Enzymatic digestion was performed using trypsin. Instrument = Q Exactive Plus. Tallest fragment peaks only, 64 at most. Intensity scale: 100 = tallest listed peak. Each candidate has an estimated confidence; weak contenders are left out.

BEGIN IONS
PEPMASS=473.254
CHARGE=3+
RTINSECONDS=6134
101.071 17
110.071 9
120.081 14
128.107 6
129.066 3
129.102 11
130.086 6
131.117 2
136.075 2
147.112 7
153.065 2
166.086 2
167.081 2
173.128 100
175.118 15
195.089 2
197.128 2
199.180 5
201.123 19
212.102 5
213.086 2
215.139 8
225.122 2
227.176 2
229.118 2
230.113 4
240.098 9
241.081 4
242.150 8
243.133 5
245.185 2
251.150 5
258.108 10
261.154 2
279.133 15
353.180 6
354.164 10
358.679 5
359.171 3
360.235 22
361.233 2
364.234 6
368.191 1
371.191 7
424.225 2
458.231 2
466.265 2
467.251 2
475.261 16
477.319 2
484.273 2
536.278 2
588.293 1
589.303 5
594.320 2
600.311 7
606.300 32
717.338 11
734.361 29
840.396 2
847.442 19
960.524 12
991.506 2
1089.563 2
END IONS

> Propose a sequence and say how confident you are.
SLQELLQMDGKR
Match probability: 99%

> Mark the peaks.
101.07	Imm-Q
173.13	a2
175.12	y1
199.18	internal LL-28
201.12	b2
215.14	internal EL-28
225.12	internal EL-18
227.18	internal LL
230.11	internal QE-28
240.10	internal QE-18
242.15	internal LQ
243.13	internal EL
258.11	internal QE
353.18	internal LQE-18
358.68	y6-18^2
359.17	y6-17^2
360.24	y3
371.19	internal LQE
424.23	y7^2
467.25	prec-18^3
475.26	y4
484.27	internal LQEL
536.28	y9-18^2
588.29	y5-18
600.31	y10-18^2
606.30	y5
717.34	y6-17
734.36	y6
847.44	y7
960.52	y8
1089.56	y9

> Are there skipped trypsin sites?
Uncut after K11; total 1.

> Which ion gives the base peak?
The ion at m/z 173.128 is a2, corresponding to the first 2 residues (SL), charge 1+, minus CO.